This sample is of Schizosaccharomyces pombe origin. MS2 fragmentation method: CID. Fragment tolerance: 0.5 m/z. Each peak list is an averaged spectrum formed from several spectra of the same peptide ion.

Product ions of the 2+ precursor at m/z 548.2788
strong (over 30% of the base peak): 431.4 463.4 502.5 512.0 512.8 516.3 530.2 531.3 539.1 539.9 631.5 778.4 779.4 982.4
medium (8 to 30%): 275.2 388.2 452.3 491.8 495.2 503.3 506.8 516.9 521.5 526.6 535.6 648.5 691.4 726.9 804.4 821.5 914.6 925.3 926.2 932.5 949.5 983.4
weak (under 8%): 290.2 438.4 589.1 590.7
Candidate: IGM[+15.9949]FENIQK
Reliability: 99%
Close rivals: none close
Intensity explained: 51%
Bond coverage: 8 of 8
Protein match: SAGA complex/NuA4 acetyltransferase complex subunit Tra1 (tra1, Q9HFE8)
Location: 3445-3453
Organism: Schizosaccharomyces pombe
Stretches of unproven order: none
Marked peaks:
275.2,y2
388.2,y3
502.5,y4
631.5,y5
778.4,y6
925.3,y7
463.4,y7(2+)
982.4,y8
491.8,y8(2+)
821.5,b7
949.5,b8
691.4,b6-17
804.4,b7-17
932.5,b8-17
290.2,a3
539.1,p-18(2+)
779.4,y6 M+1
983.4,y8 M+1